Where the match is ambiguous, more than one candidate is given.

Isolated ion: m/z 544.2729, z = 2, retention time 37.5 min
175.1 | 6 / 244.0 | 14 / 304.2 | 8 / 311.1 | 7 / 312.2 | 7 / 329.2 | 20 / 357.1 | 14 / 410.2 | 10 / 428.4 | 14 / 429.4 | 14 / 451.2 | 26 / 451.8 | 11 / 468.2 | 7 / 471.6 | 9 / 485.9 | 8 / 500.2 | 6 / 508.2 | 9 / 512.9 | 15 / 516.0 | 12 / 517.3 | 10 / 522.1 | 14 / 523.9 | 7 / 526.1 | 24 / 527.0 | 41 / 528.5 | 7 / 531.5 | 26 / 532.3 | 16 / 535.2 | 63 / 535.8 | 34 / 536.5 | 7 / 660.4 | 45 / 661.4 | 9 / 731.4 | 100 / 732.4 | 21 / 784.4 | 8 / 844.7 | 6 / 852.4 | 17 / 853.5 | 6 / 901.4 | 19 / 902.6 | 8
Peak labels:
175.1,y1
244.0,b3
304.2,y2
329.2,a4
357.1,b4
410.2,b5-H2O
428.4,b5
451.2,y8(2+)
516.0,y9(2+)
531.5,y4
535.2,p-H2O(2+)
660.4,y5
661.4,y5+i
731.4,y6
732.4,y6+i
784.4,b8
844.7,y7
901.4,y8
902.6,y8+i
Proposed peptide: GEGLAENLER
Assignment confidence: 0.99
Alternative assignments: -
Precursor error: +0.6 ppm
Matched intensity: 61%
Backbone bonds with an ion: 8 of 9
Observed mass: 1086.531 Da
Residues the ladder does not order: N7-L8

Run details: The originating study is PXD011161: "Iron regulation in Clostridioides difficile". Species: Clostridioides difficile 050-P50-2011. Recorded for this sample: material: cells (cytoplasmic proteome); genotype: wild type; treatment: high iron; dose: 15 µM iron; time: exponential growth phase; medium: Clostridium difficile minimal medium (CDMM). The proteins underwent trypsin digestion. Tandem mass spectra were obtained on LTQ Orbitrap Elite by means of CID fragmentation. Expect fragment mass errors of up to 0.5 m/z.